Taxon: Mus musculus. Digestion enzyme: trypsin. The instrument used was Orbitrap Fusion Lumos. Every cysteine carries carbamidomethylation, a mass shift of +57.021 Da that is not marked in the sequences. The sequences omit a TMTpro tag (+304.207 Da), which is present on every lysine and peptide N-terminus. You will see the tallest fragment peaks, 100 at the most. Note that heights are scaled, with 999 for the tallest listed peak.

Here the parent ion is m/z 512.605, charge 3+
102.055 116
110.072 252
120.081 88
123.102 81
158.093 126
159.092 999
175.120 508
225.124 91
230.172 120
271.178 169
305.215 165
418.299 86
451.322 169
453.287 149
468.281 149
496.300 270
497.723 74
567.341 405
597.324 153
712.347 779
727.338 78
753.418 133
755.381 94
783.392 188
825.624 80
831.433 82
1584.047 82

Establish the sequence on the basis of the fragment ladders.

Converting the precursor at m/z 512.605 (3+) to neutral mass gives 1534.793 Da.

y series, C-terminal residue first, counted from water plus a proton (19.018):
y1 175.120: +156.102 = R
y 496.300: +321.180 = an unread stretch
y 567.341: +71.041 = A
y 753.418: +186.077 = W
Last y ion to MH+: 782.38 = an unread stretch

Series: b; read from: N-terminus; start: a proton (1.007):
b1 468.281: +467.274 = Y with the terminal +304.21
b2 597.324: +129.043 = E
b3 712.347: +115.023 = D
b4 783.392: +71.045 = A

That gives YEDAWA[321.180 Da]R; these steps do not settle the rest.

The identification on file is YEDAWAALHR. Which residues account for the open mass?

Gap 321.180 -> ALH (321.180)
Total: 1534.785 Da calculated, 1534.793 Da from the precursor.

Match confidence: confident, 99%
Fragment annotation: 102.055: immonium E; 110.072: immonium H; 158.093: y1-NH3; 159.092: immonium W; 175.120: y1; 305.215: tag ion; 468.281: b1; 496.300: y4; 567.341: y5; 597.324: b2; 712.347: b3; 753.418: y6; 783.392: b4